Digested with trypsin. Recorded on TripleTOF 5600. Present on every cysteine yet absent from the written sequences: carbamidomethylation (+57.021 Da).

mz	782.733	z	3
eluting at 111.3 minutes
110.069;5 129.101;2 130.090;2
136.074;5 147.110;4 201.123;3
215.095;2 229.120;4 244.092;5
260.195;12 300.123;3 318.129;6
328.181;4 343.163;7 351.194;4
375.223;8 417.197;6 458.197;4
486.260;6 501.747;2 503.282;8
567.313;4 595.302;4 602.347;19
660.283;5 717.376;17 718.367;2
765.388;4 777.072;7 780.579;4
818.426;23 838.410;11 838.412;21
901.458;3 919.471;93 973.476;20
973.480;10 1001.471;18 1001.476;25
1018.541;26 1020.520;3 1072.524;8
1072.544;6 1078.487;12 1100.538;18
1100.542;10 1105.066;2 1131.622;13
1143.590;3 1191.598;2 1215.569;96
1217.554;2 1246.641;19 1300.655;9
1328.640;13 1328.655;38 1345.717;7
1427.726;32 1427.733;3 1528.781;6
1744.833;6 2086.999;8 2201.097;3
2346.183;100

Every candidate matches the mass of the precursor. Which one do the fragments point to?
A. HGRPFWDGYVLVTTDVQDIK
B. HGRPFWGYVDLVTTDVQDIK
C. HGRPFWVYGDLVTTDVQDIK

Select B (HGRPFWGYVDLVTTDVQDIK). How many b and y ions match? 19 for A, 22 for B and 20 for C.

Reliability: 0.99
Fragment assignments: y2 (260.195), y3 (375.223), y4 (503.282), y5 (602.347), y6 (717.376), y7 (818.426), y8 (919.471), y9 (1018.541), y10 (1131.622), y11 (1246.641), y12 (1345.717), y19++ (1105.066), b5 (595.302), b7 (838.410), b8 (1001.476), b9 (1100.542), b10 (1215.569), b11 (1328.655), b12 (1427.726), b13 (1528.781), b15 (1744.833), b18 (2086.999), y1-H2O (129.101), y4-NH3 (486.260), y8-H2O (901.458), a5 (567.313), a8 (973.476), a9 (1072.544), a11 (1300.655), precursor (2346.183), VT internal (201.123), DL internal (229.120), QD internal (244.092), TTD internal (318.129), DVQ internal (343.163), VTTD internal (417.197), Imm-H (110.069), Imm-Y (136.074)